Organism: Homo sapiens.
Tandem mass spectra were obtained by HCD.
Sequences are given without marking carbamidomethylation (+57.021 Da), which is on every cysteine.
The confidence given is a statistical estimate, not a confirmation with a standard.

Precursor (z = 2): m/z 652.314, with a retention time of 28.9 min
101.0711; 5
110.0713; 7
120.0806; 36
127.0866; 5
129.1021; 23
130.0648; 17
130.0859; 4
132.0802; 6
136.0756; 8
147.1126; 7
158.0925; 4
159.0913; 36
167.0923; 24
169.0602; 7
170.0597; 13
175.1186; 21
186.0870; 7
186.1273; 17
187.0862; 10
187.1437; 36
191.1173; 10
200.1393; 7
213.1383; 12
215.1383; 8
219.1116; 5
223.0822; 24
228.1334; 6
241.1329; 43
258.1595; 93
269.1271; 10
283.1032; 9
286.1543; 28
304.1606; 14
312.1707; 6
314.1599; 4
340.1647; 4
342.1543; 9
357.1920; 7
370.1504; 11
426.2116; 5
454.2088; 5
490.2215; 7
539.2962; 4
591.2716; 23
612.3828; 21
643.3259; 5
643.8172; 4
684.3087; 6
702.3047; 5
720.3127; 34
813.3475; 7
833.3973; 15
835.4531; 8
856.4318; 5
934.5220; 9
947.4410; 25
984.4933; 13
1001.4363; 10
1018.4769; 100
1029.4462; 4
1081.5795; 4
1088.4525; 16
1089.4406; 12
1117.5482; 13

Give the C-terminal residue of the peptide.
Residue: arginine (R).

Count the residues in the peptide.
Its length is 11 residues.

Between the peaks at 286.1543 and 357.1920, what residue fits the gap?
A difference of 71.0377 is observed; it matches alanine (A), residue mass 71.0371.

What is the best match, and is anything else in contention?
WVANIETGEER (prob. 99%)

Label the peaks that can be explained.
y1-NH3+ at 158.0925, imm(W) at 159.0913, y1+ at 175.1186, int(AN) at 186.0870, int(NI-CO) at 200.1393, int(NI) at 228.1334, a2+ at 258.1595, b2+ at 286.1543, y2+ at 304.1606, b3+ at 357.1920, b4-NH3+ at 454.2088, y4+ at 490.2215, y5+ at 591.2716, y6-H2O+ at 702.3047, y6+ at 720.3127, y7+ at 833.3973, y8+ at 947.4410, y9+ at 1018.4769, y10+ at 1117.5482

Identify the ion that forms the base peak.
m/z 1018.4769 is identified as y9+, representing the last 9 residues (ANIETGEER), charge 1+.

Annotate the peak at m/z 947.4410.
The peak at m/z 947.4410 is the ion y8+, which here means the last 8 residues (NIETGEER), charge 1+.